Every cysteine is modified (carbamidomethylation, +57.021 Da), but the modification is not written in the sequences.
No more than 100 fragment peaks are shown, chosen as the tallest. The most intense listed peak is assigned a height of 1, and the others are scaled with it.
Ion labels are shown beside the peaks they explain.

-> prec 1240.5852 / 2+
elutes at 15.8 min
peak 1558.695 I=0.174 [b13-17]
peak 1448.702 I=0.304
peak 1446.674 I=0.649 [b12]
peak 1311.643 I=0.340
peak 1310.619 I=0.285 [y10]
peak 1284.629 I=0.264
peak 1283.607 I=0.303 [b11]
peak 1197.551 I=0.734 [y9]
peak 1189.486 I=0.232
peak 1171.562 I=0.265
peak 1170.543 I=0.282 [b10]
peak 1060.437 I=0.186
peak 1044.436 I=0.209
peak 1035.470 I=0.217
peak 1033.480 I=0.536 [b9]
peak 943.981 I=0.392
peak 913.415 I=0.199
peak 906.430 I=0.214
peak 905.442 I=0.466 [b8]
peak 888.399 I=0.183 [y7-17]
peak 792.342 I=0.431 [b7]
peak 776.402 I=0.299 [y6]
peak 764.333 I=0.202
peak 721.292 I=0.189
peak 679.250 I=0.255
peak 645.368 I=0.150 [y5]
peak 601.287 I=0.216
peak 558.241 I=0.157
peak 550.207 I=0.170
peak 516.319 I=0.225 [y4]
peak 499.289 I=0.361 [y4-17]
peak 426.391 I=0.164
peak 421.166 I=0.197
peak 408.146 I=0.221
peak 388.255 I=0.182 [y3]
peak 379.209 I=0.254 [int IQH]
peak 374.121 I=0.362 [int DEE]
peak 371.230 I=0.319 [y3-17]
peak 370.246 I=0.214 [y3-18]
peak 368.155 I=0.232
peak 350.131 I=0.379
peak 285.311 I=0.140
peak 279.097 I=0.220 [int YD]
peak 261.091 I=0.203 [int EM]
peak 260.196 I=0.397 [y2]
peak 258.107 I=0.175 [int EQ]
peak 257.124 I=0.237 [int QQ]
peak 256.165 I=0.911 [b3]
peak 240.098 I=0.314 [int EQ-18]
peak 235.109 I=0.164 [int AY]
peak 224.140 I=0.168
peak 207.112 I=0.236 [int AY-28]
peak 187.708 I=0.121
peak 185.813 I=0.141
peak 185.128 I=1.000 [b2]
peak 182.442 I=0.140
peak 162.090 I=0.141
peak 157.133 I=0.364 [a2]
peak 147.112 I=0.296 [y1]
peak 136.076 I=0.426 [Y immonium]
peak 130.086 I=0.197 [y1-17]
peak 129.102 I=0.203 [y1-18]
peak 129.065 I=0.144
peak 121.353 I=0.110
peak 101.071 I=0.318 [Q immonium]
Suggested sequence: IAAYDEEIQHLYEEMEQQIK
Chance of being right: 99%
Competing matches: -
PTMs: none
Precursor mass error: -0.7 ppm
Share of listed intensity explained: 66%
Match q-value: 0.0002
Observed mass: 2479.156 Da

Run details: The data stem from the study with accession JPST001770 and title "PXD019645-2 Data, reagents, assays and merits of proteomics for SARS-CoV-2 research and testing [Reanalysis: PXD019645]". The digest was prepared with trypsin. The peptides were measured on Orbitrap Fusion Lumos.